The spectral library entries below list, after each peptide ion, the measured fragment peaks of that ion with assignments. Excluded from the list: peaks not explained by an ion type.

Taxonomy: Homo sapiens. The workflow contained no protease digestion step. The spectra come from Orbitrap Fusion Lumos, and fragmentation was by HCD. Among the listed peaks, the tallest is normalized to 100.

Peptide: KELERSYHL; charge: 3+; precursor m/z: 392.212
110.07 100 "imm(H)"
132.10 16 "y1"
136.08 20 "imm(Y)"
240.13 4 "b2-H2O"
241.12 6 "b2-NH3"
251.15 4 "y2-H2O"
269.16 17 "y2"
320.18 3 "b5-NH3++"
363.69 7 "b6-NH3++"
386.54 15 "precursor-NH3+++"
402.70 7 "y6++"
459.25 18 "y7++"
513.75 5 "b8-NH3++"
514.76 14 "y8-H2O++"
519.25 4 "y4"
522.27 6 "b8++"
523.77 34 "y8++"
528.28 4 "int(ELER)"
726.38 7 "b6-NH3"
786.39 6 "y6-H2O"
787.38 4 "y6-NH3"
804.40 12 "y6"
878.47 5 "a7"
889.44 13 "b7-NH3"
906.47 4 "b7"
Chance of being right: 99%

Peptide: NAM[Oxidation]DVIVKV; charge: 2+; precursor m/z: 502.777
118.09 6 "y1"
158.09 68 "a2"
186.09 30 "b2"
228.17 25 "y2-H2O"
229.15 12 "y2-NH3"
246.18 100 "y2"
263.07 9 "int(M[Oxidation]D)"
269.12 7 "b3-CH4SO"
316.10 9 "b3-NH3"
328.19 17 "int(DVI)"
333.12 16 "b3"
334.11 5 "int(AM[Oxidation]D)"
345.25 36 "y3"
362.14 20 "int(M[Oxidation]DV)"
378.24 7 "y7-CH4SO++"
410.24 6 "y7++"
427.25 8 "int(DVIV)"
431.12 7 "b4-NH3"
433.18 9 "int(AM[Oxidation]DV)"
445.75 9 "y8++"
448.15 17 "b4"
458.33 31 "y4"
470.78 10 "precursor-CH4SO++"
475.22 17 "int(M[Oxidation]DVI)"
519.22 9 "a5"
530.19 11 "b5-NH3"
547.22 33 "b5"
557.40 18 "y5"
643.28 9 "b6-NH3"
660.30 20 "b6"
672.43 52 "y6"
695.37 5 "b7-CH4SO"
755.47 20 "y7-CH4SO"
759.37 7 "b7"
819.46 68 "y7"
890.50 14 "y8"
Chance of being right: 99%